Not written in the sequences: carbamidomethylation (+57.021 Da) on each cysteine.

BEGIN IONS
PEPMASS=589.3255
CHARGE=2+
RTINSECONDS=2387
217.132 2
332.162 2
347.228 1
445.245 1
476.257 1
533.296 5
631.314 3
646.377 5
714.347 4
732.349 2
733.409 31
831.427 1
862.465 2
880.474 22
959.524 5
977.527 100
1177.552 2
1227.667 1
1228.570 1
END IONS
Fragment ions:
y3 +TVK	347.228
y5 +GE	533.296
y6 +L	646.377
y7 +S	733.409
y8 +F	880.474
y9 +P	977.527
b4	445.245
b8	831.427
y8-18	862.465
y9-18	959.524
internal PFS	332.162
Best candidate: SIPFSLGETVK
Conf.: 99%
PTMs: none
Chemical formula: C54H88N12O17
Calculated monoisotopic mass: 1176.6390 Da
Share of listed intensity explained: 92%
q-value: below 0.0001
Stretches of unproven order: S1-I2, G7-E8, T9-K11

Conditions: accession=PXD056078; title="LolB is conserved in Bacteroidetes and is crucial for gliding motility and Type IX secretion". Taxonomy: Flavobacterium johnsoniae. Peptides were generated by digestion with trypsin. Recorded on timsTOF Pro.